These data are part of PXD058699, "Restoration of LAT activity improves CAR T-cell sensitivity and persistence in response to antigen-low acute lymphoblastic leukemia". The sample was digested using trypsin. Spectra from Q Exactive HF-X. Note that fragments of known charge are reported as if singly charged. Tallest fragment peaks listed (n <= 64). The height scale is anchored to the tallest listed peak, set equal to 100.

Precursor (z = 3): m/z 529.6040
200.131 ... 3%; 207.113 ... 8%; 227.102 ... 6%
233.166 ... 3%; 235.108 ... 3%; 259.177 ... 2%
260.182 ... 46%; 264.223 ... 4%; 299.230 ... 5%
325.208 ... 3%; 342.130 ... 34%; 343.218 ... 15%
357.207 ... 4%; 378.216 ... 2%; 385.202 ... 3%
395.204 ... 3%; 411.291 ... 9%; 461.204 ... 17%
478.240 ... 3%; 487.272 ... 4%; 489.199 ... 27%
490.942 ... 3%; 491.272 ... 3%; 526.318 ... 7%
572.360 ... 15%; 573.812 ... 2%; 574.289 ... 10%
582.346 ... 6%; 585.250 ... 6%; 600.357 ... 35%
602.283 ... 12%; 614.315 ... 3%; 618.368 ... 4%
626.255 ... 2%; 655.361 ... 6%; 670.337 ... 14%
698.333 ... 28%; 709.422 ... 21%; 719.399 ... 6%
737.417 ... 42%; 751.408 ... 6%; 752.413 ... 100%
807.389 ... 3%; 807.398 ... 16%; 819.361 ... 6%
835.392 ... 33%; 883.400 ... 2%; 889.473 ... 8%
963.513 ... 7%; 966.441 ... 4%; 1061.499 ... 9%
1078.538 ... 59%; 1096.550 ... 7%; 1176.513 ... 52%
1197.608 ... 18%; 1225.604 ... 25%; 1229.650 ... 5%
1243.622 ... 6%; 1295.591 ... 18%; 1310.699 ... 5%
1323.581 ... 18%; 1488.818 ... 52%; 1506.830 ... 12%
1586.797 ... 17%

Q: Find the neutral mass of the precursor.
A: Using (m/z − 1.00728) × 3, the mass is 1585.790 Da.

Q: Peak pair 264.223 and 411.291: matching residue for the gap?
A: The difference is 147.068, which corresponds to phenylalanine (F), residue mass 147.068.

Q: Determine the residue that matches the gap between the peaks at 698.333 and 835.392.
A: Observed difference: 137.059. Matching residue: histidine (H). Residue mass: 137.059.

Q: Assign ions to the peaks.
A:
m/z 264.223: y2 +IK(+4.03)
m/z 411.291: y3 +F
m/z 526.318: y4 +D
m/z 655.361: y5 +E
m/z 752.413: y6 +P
m/z 889.473: y7 +H
m/z 573.812: y10^2 +SGL
m/z 260.182: b2 +R(+6.02)P
m/z 585.250: b5 +T(+79.97)SG
m/z 698.333: b6 +L
m/z 835.392: b7 +H
m/z 1176.513: b10 +PED
m/z 1323.581: b11 +F
m/z 1229.650: y11-98
m/z 343.218: b3-98
m/z 487.272: b5-98
m/z 600.357: b6-98
m/z 737.417: b7-98
m/z 963.513: b9-98
m/z 1078.538: b10-98
m/z 1225.604: b11-98
m/z 670.337: a6
m/z 807.398: a7
m/z 1295.591: a11
m/z 1586.797: parent
m/z 227.102: int. PE
m/z 342.130: int. PED
m/z 395.204: int. SGLH
m/z 489.199: int. PEDF
m/z 602.283: int. PEDFI

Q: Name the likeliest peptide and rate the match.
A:
1. R(+6.02)PT(+79.97)SGLHPEDFIK(+4.03)	0.90
2. R(+6.02)PTS(+79.97)GLHPEDFIK(+4.03)	0.10
The fragments leave the site open.

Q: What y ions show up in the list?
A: y2, y3, y4, y5, y6, y7 and y10.

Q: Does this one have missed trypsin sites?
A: None present.

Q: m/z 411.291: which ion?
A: Assignment for m/z 411.291: y3, i.e. the last 3 residues (FIK), charge 1+.

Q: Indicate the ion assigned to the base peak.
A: The annotation at m/z 752.413 is y6, which stands for the last 6 residues (PEDFIK), charge 1+.